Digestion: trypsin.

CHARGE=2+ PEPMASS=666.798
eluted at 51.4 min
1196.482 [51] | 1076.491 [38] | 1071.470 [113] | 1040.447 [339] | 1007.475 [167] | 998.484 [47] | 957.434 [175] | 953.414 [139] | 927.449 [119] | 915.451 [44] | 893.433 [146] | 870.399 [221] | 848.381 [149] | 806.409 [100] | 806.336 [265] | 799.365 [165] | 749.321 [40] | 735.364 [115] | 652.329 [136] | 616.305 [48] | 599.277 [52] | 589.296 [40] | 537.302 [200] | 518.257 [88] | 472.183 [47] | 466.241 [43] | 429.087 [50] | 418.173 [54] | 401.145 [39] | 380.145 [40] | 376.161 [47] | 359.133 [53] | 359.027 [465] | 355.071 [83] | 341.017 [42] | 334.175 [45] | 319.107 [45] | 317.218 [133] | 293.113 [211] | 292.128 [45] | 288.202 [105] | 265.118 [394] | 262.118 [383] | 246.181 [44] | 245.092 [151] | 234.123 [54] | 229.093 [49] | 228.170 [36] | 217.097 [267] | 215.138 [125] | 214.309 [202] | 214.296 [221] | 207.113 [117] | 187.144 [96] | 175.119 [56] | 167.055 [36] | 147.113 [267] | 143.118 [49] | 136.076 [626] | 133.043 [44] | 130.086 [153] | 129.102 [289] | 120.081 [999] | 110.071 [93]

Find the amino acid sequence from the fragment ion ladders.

For the precursor at m/z 666.798 in charge state 2+, the neutral mass is 1331.581 Da.

From a start of water plus a proton (19.018), the y ions read from the C-terminal end:
y1 147.113: +128.095 = K
y2 246.181: +99.068 = V
y3 317.218: +71.037 = A
y5 537.302: +220.084 = perhaps G + Y (order unknown)
y6 652.329: +115.027 = D
y7 799.365: +147.036 = M(+15.99)
y8 870.399: +71.034 = A
y9 957.434: +87.035 = S
y10 1071.470: +114.036 = N
Mass difference, last y ion to MH+: 261.12 = perhaps F + N (order unknown)

With a proton (1.007) as the starting point, the b ladder from the N-terminus reads:
b2 262.118: +261.111 = perhaps F + N (order unknown)
b3 376.161: +114.043 = N

The steps fix <261.111>NSAM[+15.9949]D<220.084>AVK, where a mass stands for residues that they leave open.

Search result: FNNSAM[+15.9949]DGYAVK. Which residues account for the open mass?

FN weighs 261.111, for the gap of 261.111.
GY weighs 220.085, for the gap of 220.084.
Its calculated mass is 1331.582 Da, and the precursor gives 1331.581.

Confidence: 0.99
Identified fragments: 120.081 -> Imm-F, 129.102 -> y1-H2O+, 130.086 -> y1-NH3+, 136.076 -> Imm-Y, 147.113 -> y1+, 228.170 -> y2-H2O+, 229.093 -> internal-NN, 234.123 -> a2+, 245.092 -> b2-NH3+, 246.181 -> y2+, 262.118 -> b2+, 292.128 -> internal-GYA, 317.218 -> y3+, 334.175 -> internal-YAV, 359.133 -> b3-NH3+, 376.161 -> b3+, 537.302 -> y5+, 652.329 -> y6+, 735.364 -> y7-CH4SO+, 799.365 -> y7+, 870.399 -> y8+, 893.433 -> y9-CH4SO+, 957.434 -> y9+, 1007.475 -> y10-CH4SO+, 1071.470 -> y10+